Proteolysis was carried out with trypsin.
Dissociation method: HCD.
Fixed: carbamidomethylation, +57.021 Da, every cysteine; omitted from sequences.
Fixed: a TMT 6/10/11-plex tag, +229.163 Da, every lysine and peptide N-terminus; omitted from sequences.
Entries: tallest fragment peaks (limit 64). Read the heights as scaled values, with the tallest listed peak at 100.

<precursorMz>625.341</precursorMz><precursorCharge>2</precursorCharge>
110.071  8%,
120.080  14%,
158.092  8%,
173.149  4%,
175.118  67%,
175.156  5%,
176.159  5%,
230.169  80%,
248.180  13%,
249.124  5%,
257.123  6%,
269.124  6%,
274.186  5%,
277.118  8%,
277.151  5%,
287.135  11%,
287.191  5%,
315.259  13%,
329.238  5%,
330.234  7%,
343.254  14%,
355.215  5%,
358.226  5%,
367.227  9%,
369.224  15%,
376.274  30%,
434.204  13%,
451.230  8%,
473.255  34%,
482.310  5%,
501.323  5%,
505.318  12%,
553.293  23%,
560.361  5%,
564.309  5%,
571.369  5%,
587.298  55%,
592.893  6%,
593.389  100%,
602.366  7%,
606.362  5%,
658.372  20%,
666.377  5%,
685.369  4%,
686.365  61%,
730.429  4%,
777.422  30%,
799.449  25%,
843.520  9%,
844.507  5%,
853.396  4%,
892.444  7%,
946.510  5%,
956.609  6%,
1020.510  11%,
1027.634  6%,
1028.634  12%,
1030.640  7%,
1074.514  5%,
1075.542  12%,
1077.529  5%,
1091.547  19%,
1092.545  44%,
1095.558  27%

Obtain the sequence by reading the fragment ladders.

Precursor at m/z 625.341 and 2+, hence neutral mass 1248.667 Da.

y ions read from the C-terminal end; the starting point is water plus a proton (19.018):
y1 175.118: +156.100 = R
y3 451.230: +276.112 = a gap that fits E + F (order open)
y4 564.309: +113.079 = L/I
y6 777.422: +213.113 = a gap that fits G + R, or N + V (order open)
y7 892.444: +115.022 = D
How far from the last y ion to MH+? 357.23 = a gap that fits Q, or A + G, after taking off the terminal +229.16 (order open)

b ladder, starting at 1.007 for a proton, read from the N-terminus:
b1 287.191: +286.184 = G with the terminal +229.16
b2 358.226: +71.035 = A
b3 473.255: +115.029 = D
b4 587.298: +114.043 = N
b5 686.365: +99.067 = V
b6 799.449: +113.084 = L/I
b7 946.510: +147.061 = F
b8 1075.542: +129.032 = E
Interval from the last b ion to the full peptide (MH+ less H2O): 156.12 = R

It matches GADNVIFER, which is 1248.667 Da by calculation. Caveat: nothing in these steps tells L from I.

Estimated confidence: very strong
Fragment matches: y1+ = 175.118 | y3+ = 451.230 | y4+ = 564.309 | y6+ = 777.422 | y7+ = 892.444 | b1+ = 287.191 | b2+ = 358.226 | b3+ = 473.255 | b4+ = 587.298 | b5+ = 686.365 | b6+ = 799.449 | b7+ = 946.510 | b8+ = 1075.542 | y1-NH3+ = 158.092 | y2-NH3+ = 287.135 | y3-NH3+ = 434.204 | a2+ = 330.234 | a5+ = 658.372 | imm(F) = 120.080 | intact tag = 230.169